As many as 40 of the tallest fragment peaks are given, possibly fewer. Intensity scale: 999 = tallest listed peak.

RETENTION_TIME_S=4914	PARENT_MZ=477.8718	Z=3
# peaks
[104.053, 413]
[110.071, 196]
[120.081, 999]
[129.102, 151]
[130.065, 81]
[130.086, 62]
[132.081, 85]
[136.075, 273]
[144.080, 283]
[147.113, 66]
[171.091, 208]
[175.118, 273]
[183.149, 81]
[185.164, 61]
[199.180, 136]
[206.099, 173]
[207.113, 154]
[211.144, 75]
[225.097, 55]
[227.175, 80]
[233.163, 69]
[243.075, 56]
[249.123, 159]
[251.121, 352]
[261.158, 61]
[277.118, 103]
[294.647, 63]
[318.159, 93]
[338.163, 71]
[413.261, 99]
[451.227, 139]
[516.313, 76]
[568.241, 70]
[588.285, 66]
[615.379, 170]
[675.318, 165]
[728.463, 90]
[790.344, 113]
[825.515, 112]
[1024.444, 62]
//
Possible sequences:
  MFESFDSHFER (high)
Modified residues: none | Elemental formula: C64H86N16O20S | Backbone bonds with an ion: 6 of 10 | Measured neutral mass: 1430.594 Da | Order not shown by the fragments: M1-E3, S4-F5, F9-E10
Explained peaks:
| m/z | ion |
|---|---|
| 104.053 | imm M |
| 110.071 | imm H |
| 120.081 | imm F |
| 175.118 | y1 |
| 225.097 | SH internal |
| 249.123 | FE-CO internal |
| 251.121 | a2 |
| 277.118 | FE internal |
| 294.647 | y4²⁺ |
| 338.163 | y5²⁺ |
| 451.227 | y3 |
| 568.241 | y9-H2O²⁺ |
| 588.285 | y4 |
| 675.318 | y5 |
| 790.344 | y6 |
| 1024.444 | y8 |
Probably mixed in: MPLVEVIR/2 at m/z 478.78, with y4 516.313, y5 615.379, y6 728.463, y7 825.515

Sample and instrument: Enzymatic digestion was performed using trypsin. Measured on Q Exactive (HCD).